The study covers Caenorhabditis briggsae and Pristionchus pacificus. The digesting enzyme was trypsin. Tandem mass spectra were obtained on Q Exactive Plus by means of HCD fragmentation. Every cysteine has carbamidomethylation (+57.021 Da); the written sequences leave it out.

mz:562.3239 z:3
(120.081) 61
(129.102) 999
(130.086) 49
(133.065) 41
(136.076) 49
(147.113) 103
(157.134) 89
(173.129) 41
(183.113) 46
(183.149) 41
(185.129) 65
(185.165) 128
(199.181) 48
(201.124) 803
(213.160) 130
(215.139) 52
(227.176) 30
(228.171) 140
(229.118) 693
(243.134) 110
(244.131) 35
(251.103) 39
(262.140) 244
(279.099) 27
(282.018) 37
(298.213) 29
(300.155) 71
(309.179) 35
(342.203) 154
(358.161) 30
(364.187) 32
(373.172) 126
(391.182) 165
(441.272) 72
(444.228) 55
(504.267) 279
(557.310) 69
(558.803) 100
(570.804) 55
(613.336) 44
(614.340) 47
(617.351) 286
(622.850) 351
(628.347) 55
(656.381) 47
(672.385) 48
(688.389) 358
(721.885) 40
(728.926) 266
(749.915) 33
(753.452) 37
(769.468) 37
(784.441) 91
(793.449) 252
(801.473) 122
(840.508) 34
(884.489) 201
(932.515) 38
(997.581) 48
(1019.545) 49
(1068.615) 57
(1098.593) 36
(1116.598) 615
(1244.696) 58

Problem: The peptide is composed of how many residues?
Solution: Peptide length = 15 residues.

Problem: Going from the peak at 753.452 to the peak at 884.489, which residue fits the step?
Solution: Spacing 131.037 -> methionine (M), residue mass 131.040.

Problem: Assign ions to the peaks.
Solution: 147.113 [y1], 262.140 [y2], 391.182 [y3], 504.267 [y4], 617.351 [y5], 309.179 [y5++], 688.389 [y6], 801.473 [y7], 932.515 [y8], 1019.545 [y9], 1116.598 [y10], 558.803 [y10++], 1244.696 [y11], 622.850 [y11++], 672.385 [y12++], 728.926 [y13++], 793.449 [y14++], 229.118 [b2], 342.203 [b3], 441.272 [b4], 753.452 [b7], 884.489 [b8], 997.581 [b9], 1068.615 [b10], 129.102 [y1-H2O], 130.086 [y1-NH3], 244.131 [y2-H2O], 373.172 [y3-H2O], 784.441 [y7-NH3], 1098.593 [y10-H2O], 614.340 [y11-NH3++], 201.124 [a2], 157.134 [int LA-CO], 185.129 [int LA], 185.165 [int LV-CO], 199.181 [int LI-CO], 213.160 [int LV], 215.139 [int EL-CO], 227.176 [int LI], 228.171 [int VK], 243.134 [int EL], 298.213 [int LAL], 358.161 [int IED], 444.228 [int KPSM], 613.336 [int PSMLAL]

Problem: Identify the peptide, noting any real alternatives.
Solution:
#1 VELVKPSMLALIEDK: secure

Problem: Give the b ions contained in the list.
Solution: b2, b3, b4, b7, b8, b9 and b10.

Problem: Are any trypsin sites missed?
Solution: Missed sites: 0.

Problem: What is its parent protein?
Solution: Protein phosphatase PP2A regulatory subunit A (WBGene00107004, A0A2A6B4H6, Pristionchus pacificus), residues 245 to 259.

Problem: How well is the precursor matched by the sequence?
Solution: The mass error is +1.1 ppm, as the calculated m/z is 562.3233.